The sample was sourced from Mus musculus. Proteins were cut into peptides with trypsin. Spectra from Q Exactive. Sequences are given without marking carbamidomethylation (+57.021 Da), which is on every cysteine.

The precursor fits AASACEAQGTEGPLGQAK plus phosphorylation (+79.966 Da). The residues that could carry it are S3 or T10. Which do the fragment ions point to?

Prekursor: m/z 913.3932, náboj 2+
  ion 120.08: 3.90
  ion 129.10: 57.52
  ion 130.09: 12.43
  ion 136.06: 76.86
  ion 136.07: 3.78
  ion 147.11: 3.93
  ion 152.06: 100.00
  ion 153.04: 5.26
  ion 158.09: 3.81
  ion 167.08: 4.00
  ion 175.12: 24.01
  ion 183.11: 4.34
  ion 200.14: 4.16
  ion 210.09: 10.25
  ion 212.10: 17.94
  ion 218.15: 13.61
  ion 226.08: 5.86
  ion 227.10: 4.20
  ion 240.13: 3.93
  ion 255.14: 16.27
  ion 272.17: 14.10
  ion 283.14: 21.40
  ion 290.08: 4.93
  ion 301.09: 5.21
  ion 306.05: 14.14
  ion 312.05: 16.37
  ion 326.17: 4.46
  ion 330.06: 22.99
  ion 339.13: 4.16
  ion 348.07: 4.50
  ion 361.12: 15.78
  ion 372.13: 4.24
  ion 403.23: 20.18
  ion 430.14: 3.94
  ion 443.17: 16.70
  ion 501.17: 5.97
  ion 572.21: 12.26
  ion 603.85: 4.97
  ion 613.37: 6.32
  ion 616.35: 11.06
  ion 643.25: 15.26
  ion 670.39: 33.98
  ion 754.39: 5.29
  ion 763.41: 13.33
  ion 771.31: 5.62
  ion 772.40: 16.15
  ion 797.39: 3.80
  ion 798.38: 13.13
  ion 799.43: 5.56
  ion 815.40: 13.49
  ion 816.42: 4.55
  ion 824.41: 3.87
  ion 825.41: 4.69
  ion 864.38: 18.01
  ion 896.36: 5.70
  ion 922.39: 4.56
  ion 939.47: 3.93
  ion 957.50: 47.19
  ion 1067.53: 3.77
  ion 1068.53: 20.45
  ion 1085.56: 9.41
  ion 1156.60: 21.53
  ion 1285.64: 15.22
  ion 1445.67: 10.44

y10+ at 957.50, y12+ at 1156.60 and y13+ at 1285.64 can be matched with the modification on S3, but not with it on T10. It sits on S3: AAS(ph)ACEAQGTEGPLGQAK.

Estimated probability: 0.99
Labelled peaks: y1+ at 147.11; y2+ at 218.15; y4+ at 403.23; y6+ at 613.37; y7+ at 670.39; y8+ at 799.43; y10+ at 957.50; y11+ at 1085.56; y12+ at 1156.60; y13+ at 1285.64; y14+ at 1445.67; y1-H2O+ at 129.10; y1-NH3+ at 130.09; y2-H2O+ at 200.14; y11-NH3+ at 1068.53; b3-H3PO4+ at 212.10; b4-H3PO4+ at 283.14; b5-H3PO4+ at 443.17; b6-H3PO4+ at 572.21; b7-H3PO4+ at 643.25; b8-H3PO4+ at 771.31; int ACE at 361.12